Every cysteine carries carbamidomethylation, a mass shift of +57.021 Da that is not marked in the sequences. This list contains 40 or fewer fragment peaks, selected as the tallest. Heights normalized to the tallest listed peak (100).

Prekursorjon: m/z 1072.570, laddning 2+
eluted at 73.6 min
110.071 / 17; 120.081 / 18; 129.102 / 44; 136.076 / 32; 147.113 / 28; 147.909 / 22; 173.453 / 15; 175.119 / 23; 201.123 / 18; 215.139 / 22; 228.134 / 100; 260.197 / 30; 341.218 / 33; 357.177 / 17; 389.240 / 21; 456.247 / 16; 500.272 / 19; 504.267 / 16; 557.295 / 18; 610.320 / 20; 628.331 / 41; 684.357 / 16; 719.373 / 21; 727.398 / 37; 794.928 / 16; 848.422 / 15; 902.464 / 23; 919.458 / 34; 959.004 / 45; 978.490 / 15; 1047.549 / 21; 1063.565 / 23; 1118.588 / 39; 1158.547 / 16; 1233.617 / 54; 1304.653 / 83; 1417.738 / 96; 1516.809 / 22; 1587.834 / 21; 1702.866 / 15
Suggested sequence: VQLTDAVLADAKAEMQAELK
Estimated probability: 0.99
Also possible: -
Mods: none
Elemental formula: C92H158N24O32S
Explained intensity: 77%
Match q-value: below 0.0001
Taxon: Sulfurospirillum multivorans
Peak annotations: 129.102 y1-H2O; 147.113 y1; 215.139 int. LT; 228.134 b2; 260.197 y2; 341.218 b3; 389.240 y3; 557.295 b5; 610.320 b6-H2O; 628.331 b6; 719.373 y6; 727.398 b7; 848.422 y7; 902.464 y17++; 919.458 y8; 959.004 y18++; 1047.549 y9; 1063.565 precursor-H2O++; 1118.588 y10; 1233.617 y11; 1304.653 y12; 1417.738 y13; 1516.809 y14; 1587.834 y15; 1702.866 y16

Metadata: Species listed for the study: Sulfurospirillum multivorans and Sulfurospirillum cavolei NBRC 109482. The sample: material: cells; extract: crude extract, short SDS gel cleanup. The peptides result from digestion with trypsin. Fragmentation was carried out by HCD, with Orbitrap Fusion as the instrument.